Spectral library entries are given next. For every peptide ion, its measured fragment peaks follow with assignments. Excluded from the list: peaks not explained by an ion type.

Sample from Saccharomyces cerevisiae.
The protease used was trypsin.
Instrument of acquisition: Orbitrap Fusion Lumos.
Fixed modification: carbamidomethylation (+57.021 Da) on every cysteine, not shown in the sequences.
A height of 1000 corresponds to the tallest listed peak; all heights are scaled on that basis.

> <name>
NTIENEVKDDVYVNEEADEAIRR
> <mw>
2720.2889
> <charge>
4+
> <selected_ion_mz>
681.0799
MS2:
175.12 / 73 y1
188.10 / 174 a2
198.09 / 65 b2-H2O
216.10 / 202 b2
311.17 / 55 b3-H2O
322.70 / 91 y5++
329.18 / 58 b3
601.79 / 222 y10++
641.31 / 59 y16+++
651.33 / 285 y11++
676.58 / 534 precursor-H2O++++
676.83 / 1000 precursor-NH3++++
677.08 / 757 precursor-NH3++++ isotope
732.86 / 482 y12++
755.37 / 241 y19+++
755.70 / 377 y19+++ isotope
782.40 / 136 y13++
798.38 / 495 y20+++
836.07 / 770 y21+++
839.91 / 93 y14++
869.76 / 58 y22+++
870.09 / 110 y22+++ isotope
897.42 / 213 y15++
897.92 / 290 y15++ isotope
961.47 / 181 y16++
1011.00 / 81 y17++
1158.53 / 76 b10
$$$$
Match probability: 99%